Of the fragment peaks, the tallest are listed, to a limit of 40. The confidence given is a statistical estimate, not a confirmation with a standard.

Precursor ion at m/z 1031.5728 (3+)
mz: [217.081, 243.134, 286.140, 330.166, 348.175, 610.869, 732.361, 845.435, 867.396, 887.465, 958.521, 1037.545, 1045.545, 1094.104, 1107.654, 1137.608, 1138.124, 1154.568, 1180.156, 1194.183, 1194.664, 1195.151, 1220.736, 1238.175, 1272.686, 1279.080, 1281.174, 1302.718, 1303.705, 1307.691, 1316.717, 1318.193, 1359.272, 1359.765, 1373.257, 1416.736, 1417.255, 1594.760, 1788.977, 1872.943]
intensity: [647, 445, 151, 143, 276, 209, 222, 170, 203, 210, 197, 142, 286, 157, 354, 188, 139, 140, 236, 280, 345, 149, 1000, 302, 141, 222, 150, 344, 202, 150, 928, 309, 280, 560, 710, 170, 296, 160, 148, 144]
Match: GLDVGSVRLPLIPLNEDERLSLSSAISEL
Est. probability: 0.90
Close rivals: nothing close
Mass error: +6.5 ppm | Protein match: 4-hydroxy-tetrahydrodipicolinate synthase (dapA, A0ABN3ZCG7) | Species: Bacillus atrophaeus | Precursor neutral mass: 3091.697 Da | Stretches of unproven order: G1-D3, V4-L11, P13-D17, E18-L20, S23-A25, S27-L29
Fragment matches:
mz,ion
348.175,y3
1872.943,y17
286.140,b3
1107.654,b11
1220.736,b12
610.869,b12^2+
1788.977,b17
1094.104,b20^2+
1137.608,b21^2+
1194.183,b22^2+
1316.717,b25^2+
1373.257,b26^2+
243.134,y2-H2O
330.166,y3-H2O
1272.686,b24-NH3^2+
1307.691,b25-H2O^2+
217.081,internal SE

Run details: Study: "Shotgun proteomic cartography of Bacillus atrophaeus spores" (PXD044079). The sample was sourced from Bacillus atrophaeus ATCC 9372. Sample details: strain: ATCC 9372; material: spores; extract: SDS-PAGE single band, trypsin digest. Proteolytic enzyme: trypsin. These spectra were measured on Q Exactive HF.